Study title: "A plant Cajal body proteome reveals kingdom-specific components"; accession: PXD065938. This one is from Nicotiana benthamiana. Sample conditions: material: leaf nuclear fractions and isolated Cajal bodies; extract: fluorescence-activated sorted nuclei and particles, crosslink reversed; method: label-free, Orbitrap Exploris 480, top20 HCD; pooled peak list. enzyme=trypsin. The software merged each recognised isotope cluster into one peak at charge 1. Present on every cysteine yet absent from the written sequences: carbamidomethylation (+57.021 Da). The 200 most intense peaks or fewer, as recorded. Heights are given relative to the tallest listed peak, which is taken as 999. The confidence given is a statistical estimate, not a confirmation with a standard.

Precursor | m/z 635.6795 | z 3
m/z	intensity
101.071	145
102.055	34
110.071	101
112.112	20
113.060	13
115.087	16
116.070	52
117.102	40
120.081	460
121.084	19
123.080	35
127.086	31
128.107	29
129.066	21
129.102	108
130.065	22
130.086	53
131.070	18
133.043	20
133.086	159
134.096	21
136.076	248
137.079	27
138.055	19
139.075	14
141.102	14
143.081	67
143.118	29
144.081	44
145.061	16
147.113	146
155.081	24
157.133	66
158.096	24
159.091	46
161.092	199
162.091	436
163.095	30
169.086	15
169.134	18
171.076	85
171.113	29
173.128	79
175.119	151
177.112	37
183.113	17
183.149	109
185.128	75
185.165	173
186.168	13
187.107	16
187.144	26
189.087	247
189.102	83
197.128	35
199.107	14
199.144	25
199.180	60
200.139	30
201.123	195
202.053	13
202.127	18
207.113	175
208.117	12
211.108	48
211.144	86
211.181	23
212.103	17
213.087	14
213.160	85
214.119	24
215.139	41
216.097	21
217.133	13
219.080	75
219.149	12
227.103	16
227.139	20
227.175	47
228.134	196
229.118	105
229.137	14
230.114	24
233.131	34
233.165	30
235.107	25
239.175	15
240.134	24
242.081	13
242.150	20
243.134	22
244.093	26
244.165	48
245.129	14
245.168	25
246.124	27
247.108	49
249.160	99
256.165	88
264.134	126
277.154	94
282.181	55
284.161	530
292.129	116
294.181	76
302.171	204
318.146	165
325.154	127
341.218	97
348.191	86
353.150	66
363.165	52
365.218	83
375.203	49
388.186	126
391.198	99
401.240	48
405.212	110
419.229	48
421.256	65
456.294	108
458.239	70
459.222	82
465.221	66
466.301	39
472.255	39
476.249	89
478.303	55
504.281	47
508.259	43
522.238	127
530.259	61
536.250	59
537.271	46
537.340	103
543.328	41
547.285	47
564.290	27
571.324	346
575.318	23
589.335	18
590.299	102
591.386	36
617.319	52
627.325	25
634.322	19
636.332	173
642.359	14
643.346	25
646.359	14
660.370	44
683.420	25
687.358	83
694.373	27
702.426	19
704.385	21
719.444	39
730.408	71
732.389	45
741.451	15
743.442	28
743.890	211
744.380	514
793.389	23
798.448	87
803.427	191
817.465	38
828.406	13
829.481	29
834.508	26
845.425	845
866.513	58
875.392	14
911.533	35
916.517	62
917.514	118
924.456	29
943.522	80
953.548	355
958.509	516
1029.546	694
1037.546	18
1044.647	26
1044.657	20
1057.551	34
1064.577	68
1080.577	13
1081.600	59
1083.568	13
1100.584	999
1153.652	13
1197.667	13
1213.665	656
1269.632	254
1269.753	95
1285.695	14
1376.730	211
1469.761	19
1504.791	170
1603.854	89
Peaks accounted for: 101.07 = Imm-Q, 102.06 = Imm-E, 110.07 = Imm-H, 115.09 = AA-CO internal, 120.08 = Imm-F, 121.08 = Imm-F M+1, 136.08 = Imm-Y, 137.08 = Imm-Y M+1, 143.08 = AA internal, 157.13 = LA-CO internal, 161.09 = a(2), 171.08 = b(2)-H2O, 173.13 = SL-CO internal, 175.12 = y(1), 183.11 = SL-H2O internal, 185.13 = LA internal, 185.17 = LV-CO internal, 186.17 = LV-CO internal M+1, 187.14 = IT-CO internal, 189.09 = b(2), 197.13 = IT-H2O internal, 200.14 = VQ-CO internal, 201.12 = SL internal, 202.13 = SL internal M+1, 213.16 = LV internal, 215.14 = IT internal, 228.13 = VQ internal, 229.14 = VQ internal M+1, 249.16 = YL-CO internal, 256.17 = LAA internal, 264.13 = QY-CO internal, 277.15 = YL internal, 284.16 = b(3)-H2O, 292.13 = QY internal, 302.17 = b(3), 341.22 = LVQ internal, 348.19 = YLA internal, 391.20 = VQY internal, 401.24 = b(4), 405.21 = QYL internal, 419.23 = YLAA internal, 421.26 = y(3), 476.25 = QYLA internal, 504.28 = LVQY internal, 687.36 = y(5), 743.89 = y(13)-H2O++, 744.38 = y(6), 828.41 = y(7)-NH3, 845.43 = y(7), 958.51 = y(8), 1029.55 = y(9), 1100.58 = y(10), 1213.67 = y(11), 1376.73 = y(12), 1504.79 = y(13), 1603.85 = y(14)
Peptide candidates:
- TSLVQYLAAITGHEFVR, very strong
Mass error: +0.6 ppm
Share of listed intensity explained: 56%
Bonds covered: 13 of 16
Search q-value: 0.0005
Order taken from the database: T1-S2, H13-E14, F15-V16